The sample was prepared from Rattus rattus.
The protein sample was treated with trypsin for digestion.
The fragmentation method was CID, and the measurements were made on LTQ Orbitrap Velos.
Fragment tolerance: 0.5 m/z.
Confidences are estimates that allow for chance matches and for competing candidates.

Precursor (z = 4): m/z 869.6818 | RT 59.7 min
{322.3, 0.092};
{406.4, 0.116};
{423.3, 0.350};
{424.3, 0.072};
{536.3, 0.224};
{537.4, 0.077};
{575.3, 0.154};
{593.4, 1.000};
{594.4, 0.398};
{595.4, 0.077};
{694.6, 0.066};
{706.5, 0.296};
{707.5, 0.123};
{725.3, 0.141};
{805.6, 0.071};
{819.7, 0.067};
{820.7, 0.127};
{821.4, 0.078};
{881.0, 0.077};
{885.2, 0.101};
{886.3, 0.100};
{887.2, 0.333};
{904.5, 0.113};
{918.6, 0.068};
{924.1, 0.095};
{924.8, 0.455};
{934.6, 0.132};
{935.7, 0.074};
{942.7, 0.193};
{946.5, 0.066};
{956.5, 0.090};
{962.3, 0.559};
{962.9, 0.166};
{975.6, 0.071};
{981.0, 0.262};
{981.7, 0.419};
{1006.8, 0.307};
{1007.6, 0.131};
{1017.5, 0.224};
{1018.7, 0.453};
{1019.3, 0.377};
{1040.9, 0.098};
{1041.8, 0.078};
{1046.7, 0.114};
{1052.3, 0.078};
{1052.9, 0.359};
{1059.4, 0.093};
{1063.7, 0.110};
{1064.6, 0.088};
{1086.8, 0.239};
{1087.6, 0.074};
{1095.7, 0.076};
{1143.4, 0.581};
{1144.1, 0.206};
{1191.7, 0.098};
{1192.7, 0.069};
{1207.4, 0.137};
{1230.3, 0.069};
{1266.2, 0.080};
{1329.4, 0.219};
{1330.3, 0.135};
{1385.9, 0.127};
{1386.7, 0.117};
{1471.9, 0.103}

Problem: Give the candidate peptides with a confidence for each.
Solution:
#1 (itraq8)-TPSQEGLPLEHM(ox)AGDQC(cam)IQEDLLGLTFR (confidence 0.99)

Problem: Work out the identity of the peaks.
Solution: [(322.3, "y2"), (406.4, "b1"), (423.3, "y3"), (424.3, "y3 M+1"), (536.3, "y4"), (537.4, "y4 M+1"), (575.3, "y5-H2O"), (593.4, "y5"), (594.4, "y5 M+1"), (706.5, "y6"), (707.5, "y6 M+1"), (819.7, "y7"), (820.7, "y21+++ or b12++"), (885.2, "b14++"), (904.5, "b6"), (918.6, "y16++"), (934.6, "y8"), (935.7, "y8 M+1"), (942.7, "b15++"), (962.9, "y25+++"), (1006.8, "b16++"), (1017.5, "b7"), (1063.7, "y9"), (1064.6, "y9 M+1"), (1086.8, "b17++"), (1143.4, "b18++"), (1191.7, "y10"), (1192.7, "y10 M+1"), (1207.4, "b19++"), (1230.3, "y21++"), (1329.4, "b21++"), (1385.9, "b22++")]

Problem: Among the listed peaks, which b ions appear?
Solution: b1, b6, b7, b14, b15, b16, b17, b18, b19, b21 and b22.

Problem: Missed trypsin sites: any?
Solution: Zero missed sites.